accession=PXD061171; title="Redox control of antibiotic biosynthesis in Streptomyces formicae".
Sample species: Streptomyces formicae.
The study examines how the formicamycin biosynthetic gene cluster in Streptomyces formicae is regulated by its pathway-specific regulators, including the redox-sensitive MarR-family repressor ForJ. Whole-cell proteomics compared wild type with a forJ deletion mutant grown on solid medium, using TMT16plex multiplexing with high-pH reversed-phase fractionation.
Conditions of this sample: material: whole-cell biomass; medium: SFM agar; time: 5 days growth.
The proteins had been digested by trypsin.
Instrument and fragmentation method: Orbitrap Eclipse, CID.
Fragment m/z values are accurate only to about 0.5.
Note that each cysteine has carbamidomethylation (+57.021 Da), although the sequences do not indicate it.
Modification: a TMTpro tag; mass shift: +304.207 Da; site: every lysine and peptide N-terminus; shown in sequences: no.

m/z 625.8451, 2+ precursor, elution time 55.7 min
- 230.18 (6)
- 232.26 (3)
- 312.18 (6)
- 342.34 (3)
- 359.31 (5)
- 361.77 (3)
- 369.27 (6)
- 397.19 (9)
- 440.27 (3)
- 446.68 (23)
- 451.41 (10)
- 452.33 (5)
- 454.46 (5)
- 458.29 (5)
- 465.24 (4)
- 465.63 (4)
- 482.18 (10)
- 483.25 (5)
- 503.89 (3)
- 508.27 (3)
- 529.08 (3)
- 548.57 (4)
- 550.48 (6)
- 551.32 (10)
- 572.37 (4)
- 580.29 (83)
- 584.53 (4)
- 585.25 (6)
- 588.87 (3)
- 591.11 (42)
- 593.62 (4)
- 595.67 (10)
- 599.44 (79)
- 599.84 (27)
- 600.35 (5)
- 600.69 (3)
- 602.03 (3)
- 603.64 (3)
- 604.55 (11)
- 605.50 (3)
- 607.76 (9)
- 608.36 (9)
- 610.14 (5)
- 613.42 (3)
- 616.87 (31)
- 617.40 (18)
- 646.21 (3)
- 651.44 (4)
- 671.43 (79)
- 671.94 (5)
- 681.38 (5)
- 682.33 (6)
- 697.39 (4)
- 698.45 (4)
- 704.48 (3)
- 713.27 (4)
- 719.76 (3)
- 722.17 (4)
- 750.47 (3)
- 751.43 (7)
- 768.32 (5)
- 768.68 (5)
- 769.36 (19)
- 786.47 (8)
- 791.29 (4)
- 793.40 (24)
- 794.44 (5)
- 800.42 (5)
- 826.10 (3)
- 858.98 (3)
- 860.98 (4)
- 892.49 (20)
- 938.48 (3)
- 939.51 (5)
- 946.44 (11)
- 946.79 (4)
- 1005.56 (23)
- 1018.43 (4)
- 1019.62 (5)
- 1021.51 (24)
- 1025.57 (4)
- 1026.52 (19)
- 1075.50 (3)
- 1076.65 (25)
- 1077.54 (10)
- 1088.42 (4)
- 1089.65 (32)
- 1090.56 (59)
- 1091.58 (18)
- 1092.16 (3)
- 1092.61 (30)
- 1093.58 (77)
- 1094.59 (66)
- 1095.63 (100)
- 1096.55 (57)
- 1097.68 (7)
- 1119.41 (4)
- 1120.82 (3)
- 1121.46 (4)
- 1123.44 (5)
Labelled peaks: y(3) = 359.31 | y(4) = 458.29 | y(7) = 671.43 | y(8) = 786.47 | b(1) = 465.24 | b(2) = 580.29 | b(3) = 651.44 | b(5) = 793.40 | b(6) = 892.49 | b(7) = 1005.56 | b(8) = 1076.65 | y(8)-NH3 = 769.36 | parent-H2O++ = 616.87 | b(5) isotope = 794.44 | b(8) isotope = 1077.54
Best candidate: CDAAAVLAR
Confidence: 0.99
Other contenders: none close
Monoisotopic mass: 1249.6773 Da | Precursor mass error: -1.4 ppm | Share of listed intensity explained: 25% | Cleavages seen: 7 of 8 | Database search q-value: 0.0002 | Source protein: Butyryl-CoA dehydrogenase (KY5_0786c, A0A291Q2W0) | Protein positions: 25-33 | Precursor neutral mass: 1249.676 Da